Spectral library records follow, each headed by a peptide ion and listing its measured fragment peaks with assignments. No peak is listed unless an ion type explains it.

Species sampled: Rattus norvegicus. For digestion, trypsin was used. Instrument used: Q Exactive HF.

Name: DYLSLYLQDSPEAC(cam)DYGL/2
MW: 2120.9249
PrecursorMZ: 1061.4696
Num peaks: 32
136.076 100 imm Y
189.123 13 y2
199.108 6 int. PE-CO
201.123 12 int. LS
221.092 10 int. YG
227.103 22 int. PE
244.093 7 int. QD
249.160 10 int. YL-CO
251.103 74 a2
276.065 22 int. C(cam)D
277.155 13 int. YL
279.098 59 b2
298.140 23 int. PEA
314.134 7 int. SPE
347.102 15 int. AC(cam)D
352.186 9 y3
364.187 14 a3
392.182 28 b3
439.129 11 int. C(cam)DY
458.170 9 int. PEAC(cam)
461.203 66 b4-H2O
479.214 26 b4
520.240 8 int. YLQD
573.198 47 int. PEAC(cam)D
574.287 35 b5-H2O
592.298 12 b5
727.368 7 a6
736.264 7 int. PEAC(cam)DY
737.351 13 b6-H2O
755.362 19 b6
868.447 7 b7
924.377 20 y8
Match confidence: 0.99